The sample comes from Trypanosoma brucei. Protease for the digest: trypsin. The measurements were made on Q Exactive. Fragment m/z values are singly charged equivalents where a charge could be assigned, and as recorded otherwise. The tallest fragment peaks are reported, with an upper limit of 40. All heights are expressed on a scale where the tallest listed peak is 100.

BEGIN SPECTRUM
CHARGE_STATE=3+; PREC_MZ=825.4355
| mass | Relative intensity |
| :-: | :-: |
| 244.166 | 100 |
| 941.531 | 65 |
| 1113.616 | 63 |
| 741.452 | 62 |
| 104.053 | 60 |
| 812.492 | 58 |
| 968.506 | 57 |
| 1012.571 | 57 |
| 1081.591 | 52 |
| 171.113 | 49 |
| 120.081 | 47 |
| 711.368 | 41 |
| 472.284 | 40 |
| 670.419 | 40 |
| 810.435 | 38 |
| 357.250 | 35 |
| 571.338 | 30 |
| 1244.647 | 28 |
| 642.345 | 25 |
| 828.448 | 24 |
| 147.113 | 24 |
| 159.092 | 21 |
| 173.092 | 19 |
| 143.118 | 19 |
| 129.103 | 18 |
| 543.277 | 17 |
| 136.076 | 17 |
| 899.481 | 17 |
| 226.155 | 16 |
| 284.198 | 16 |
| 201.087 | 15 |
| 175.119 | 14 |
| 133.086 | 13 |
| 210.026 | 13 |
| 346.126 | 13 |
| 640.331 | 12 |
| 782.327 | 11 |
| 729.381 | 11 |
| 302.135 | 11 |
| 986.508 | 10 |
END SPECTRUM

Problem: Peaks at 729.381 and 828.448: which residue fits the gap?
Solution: The interval measures 99.067 and matches valine (V), residue mass 99.068.

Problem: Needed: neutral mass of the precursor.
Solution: The neutral mass is 2473.285 Da, from (m/z − 1.00728) × 3.

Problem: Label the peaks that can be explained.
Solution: 147.113 is y1 +K, 244.166 is y2 +P, 357.250 is y3 +L, 472.284 is y4 +D, 571.338 is y5 +V, 670.419 is y6 +V, 741.452 is y7 +A, 812.492 is y8 +A, 941.531 is y9 +E, 1012.571 is y10 +A, 1113.616 is y11 +T, 1244.647 is y12 +M, 171.113 is b2 +VA, 284.198 is b3 +L, 642.345 is b7, 729.381 is b8 +S, 828.448 is b9 +V, 899.481 is b10 +A, 986.508 is b11 +S, 129.103 is y1-H2O, 226.155 is y2-H2O, 711.368 is b8-H2O, 810.435 is b9-H2O, 968.506 is b11-H2O, 1081.591 is b12-H2O, 143.118 is a2, 173.092 is int. TA, 201.087 is int. AE, 302.135 is int. TAE, 104.053 is Imm-M

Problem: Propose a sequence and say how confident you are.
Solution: {"VALTDAASVASLMMTAEAAVVDLPK": 0.99}

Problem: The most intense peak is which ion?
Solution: At m/z 244.166: y2, corresponding to the last 2 residues (PK), charge 1+.

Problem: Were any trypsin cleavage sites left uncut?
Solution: It has none.

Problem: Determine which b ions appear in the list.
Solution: b2, b3, b7, b8, b9, b10 and b11.

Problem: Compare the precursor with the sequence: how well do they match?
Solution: The theoretical value, m/z 825.4342, yields a relative error of +1.6 ppm.